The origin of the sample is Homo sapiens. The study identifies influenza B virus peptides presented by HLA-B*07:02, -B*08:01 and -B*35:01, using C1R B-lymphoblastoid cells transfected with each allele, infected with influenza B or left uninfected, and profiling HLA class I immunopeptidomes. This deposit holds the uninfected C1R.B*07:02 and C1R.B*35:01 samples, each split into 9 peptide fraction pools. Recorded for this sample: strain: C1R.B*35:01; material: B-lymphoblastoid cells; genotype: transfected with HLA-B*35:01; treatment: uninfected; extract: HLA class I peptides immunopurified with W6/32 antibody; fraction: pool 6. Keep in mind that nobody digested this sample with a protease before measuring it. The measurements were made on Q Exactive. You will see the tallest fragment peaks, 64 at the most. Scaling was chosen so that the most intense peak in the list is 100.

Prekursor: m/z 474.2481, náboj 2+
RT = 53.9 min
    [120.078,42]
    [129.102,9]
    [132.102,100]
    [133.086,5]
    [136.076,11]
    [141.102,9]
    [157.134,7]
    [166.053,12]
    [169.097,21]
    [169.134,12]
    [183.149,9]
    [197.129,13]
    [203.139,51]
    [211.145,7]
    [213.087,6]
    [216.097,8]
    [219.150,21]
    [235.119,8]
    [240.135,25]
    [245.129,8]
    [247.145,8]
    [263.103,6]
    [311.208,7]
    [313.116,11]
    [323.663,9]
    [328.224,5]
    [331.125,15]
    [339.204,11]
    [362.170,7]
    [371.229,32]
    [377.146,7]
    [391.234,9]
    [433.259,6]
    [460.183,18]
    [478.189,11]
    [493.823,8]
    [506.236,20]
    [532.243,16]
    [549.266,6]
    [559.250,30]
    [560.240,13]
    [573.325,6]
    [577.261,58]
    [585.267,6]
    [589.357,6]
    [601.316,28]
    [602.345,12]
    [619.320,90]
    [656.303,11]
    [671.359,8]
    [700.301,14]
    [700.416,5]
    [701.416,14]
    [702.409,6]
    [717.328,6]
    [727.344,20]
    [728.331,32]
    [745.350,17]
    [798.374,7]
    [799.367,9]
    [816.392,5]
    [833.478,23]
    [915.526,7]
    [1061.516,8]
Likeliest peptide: VFDNTPAAL (very high)
Chemical formula: C43H66N10O14
Precursor mass error: +6.0 ppm
Cleavages seen: 5 of 8
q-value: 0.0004
Species: Homo sapiens
Ions assigned:
132.102  y1
203.139  y2
371.229  y4
247.145  b2
362.170  b3
577.261  b5
745.350  b7
816.392  b8
559.250  b5-H2O
560.240  b5-NH3
656.303  b6-H2O
727.344  b7-H2O
728.331  b7-NH3
798.374  b8-H2O
799.367  b8-NH3
219.150  a2
549.266  a5
141.102  int PA-CO
169.097  int PA
216.097  int NT
240.135  int PAA
263.103  int FD
313.116  int DNT-H2O
331.125  int DNT
377.146  int FDN